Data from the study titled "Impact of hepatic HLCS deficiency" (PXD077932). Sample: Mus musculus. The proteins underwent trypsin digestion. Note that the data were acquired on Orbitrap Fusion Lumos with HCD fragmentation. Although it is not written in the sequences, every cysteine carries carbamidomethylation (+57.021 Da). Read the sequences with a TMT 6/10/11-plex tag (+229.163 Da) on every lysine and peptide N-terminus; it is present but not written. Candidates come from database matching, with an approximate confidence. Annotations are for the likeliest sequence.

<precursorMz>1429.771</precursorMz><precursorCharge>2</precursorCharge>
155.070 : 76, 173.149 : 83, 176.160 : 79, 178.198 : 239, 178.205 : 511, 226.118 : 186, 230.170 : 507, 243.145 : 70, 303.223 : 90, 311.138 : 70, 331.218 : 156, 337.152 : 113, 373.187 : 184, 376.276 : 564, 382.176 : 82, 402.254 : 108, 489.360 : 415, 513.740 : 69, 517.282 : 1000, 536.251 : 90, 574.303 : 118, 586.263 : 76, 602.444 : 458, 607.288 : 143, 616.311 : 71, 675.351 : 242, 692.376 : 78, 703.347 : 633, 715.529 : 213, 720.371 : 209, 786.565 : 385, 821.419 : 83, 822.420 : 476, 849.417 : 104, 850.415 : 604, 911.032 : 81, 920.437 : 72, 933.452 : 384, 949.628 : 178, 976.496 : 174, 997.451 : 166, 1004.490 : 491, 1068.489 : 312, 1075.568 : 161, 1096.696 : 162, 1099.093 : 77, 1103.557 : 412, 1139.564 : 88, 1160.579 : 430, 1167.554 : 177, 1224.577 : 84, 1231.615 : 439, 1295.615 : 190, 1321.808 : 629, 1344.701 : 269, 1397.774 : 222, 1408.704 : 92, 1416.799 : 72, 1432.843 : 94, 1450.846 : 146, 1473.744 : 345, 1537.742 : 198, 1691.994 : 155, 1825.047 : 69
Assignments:
* 376.276 = y1
* 489.360 = y2
* 602.444 = y3
* 715.529 = y4
* 786.565 = y5
* 949.628 = y6
* 1096.696 = y7
* 1321.808 = y9
* 1450.846 = y10
* 1691.994 = y13
* 331.218 = b1
* 402.254 = b2
* 517.282 = b3
* 574.303 = b4
* 703.347 = b5
* 850.415 = b6
* 997.451 = b7
* 1068.489 = b8
* 1167.554 = b9
* 1224.577 = b10
* 1295.615 = b11
* 1408.704 = b12
* 1537.742 = b13
* 1432.843 = y10-H2O
* 933.452 = b7-CH4SO
* 1004.490 = b8-CH4SO
* 1103.557 = b9-CH4SO
* 1160.579 = b10-CH4SO
* 1231.615 = b11-CH4SO
* 1344.701 = b12-CH4SO
* 1473.744 = b13-CH4SO
* 303.223 = a1
* 675.351 = a5
* 822.420 = a6
* 1139.564 = a9
* 1397.774 = parent-CH4SO^2
* 226.118 = int. PQ
* 311.138 = int. FY
* 373.187 = int. PQF
* 382.176 = int. FYA
* 536.251 = int. PQFY
* 607.288 = int. PQFYA
* 720.371 = int. PQFYAL
* 230.170 = intact tag
Rank 1: TADGEFM[+15.9949]AVGAIEPQFYALLLK
Confidence in the match: confident
Modifications: oxidation on M7; Calculated monoisotopic mass: 2857.5341 Da; Backbone bonds with an ion: 20 of 21; From protein: Alpha-methylacyl-CoA racemase (Amacr, O09174); Residues: 224-245; Order not fixed by the main ion series: P14-Q15